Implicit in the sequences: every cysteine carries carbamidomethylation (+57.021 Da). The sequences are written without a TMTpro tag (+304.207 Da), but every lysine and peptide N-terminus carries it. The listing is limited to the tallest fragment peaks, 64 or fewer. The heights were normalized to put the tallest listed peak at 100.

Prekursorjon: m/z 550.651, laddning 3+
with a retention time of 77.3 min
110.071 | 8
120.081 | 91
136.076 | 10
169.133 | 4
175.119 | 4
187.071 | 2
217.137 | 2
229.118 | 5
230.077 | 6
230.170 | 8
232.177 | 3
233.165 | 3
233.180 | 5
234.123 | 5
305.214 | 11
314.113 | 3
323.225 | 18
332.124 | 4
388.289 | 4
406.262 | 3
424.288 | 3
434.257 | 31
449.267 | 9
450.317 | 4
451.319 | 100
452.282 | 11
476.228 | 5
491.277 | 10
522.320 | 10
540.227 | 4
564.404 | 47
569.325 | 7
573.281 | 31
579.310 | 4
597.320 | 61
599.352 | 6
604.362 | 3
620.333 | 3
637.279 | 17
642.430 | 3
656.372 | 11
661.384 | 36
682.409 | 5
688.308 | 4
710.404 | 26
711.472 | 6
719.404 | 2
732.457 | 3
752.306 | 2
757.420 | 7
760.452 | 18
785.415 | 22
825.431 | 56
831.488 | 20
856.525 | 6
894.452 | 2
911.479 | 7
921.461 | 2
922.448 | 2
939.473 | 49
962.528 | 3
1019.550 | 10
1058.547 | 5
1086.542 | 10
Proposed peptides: {"EYLDNFIK": "secure, 99%"}
Modified residues: only the fixed ones
Calculated mass: 1648.9322 Da
Share of listed intensity explained: 62%
Bond coverage: 7 of 7
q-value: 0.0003
Identified fragments:
110.071 | 8 unknown
120.081 | 91 Imm-F
136.076 | 10 Imm-Y
169.133 | 4 unknown
175.119 | 4 unknown
187.071 | 2 unknown
217.137 | 2 unknown
229.118 | 5 LD internal
230.077 | 6 DN internal
230.170 | 8 unknown
232.177 | 3 unknown
233.165 | 3 unknown
233.180 | 5 unknown
234.123 | 5 unknown
305.214 | 11 tag ion
314.113 | 3 unknown
323.225 | 18 unknown
332.124 | 4 unknown
388.289 | 4 unknown
406.262 | 3 a1
424.288 | 3 unknown
434.257 | 31 b1
449.267 | 9 unknown
450.317 | 4 unknown
451.319 | 100 y1
452.282 | 11 unknown
476.228 | 5 unknown
491.277 | 10 unknown
522.320 | 10 unknown
540.227 | 4 unknown
564.404 | 47 y2
569.325 | 7 a2
573.281 | 31 unknown
579.310 | 4 b2-18
597.320 | 61 b2
599.352 | 6 unknown
604.362 | 3 unknown
620.333 | 3 unknown
637.279 | 17 unknown
642.430 | 3 unknown
656.372 | 11 unknown
661.384 | 36 unknown
682.409 | 5 a3
688.308 | 4 unknown
710.404 | 26 b3
711.472 | 6 y3
719.404 | 2 unknown
732.457 | 3 unknown
752.306 | 2 unknown
757.420 | 7 unknown
760.452 | 18 unknown
785.415 | 22 unknown
825.431 | 56 b4
831.488 | 20 unknown
856.525 | 6 unknown
894.452 | 2 unknown
911.479 | 7 a5
921.461 | 2 b5-18
922.448 | 2 b5-17
939.473 | 49 b5
962.528 | 3 unknown
1019.550 | 10 unknown
1058.547 | 5 a6
1086.542 | 10 b6

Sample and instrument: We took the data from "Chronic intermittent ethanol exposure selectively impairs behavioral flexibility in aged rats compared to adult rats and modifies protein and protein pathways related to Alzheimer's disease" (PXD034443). Organism: Rattus norvegicus. Sample conditions: material: hippocampus; time: aged (70 weeks old at start); tmt mix: ethanol gavage and water gavage rats; fraction: 17. Proteolytic enzyme: trypsin. These spectra were measured on Q Exactive HF.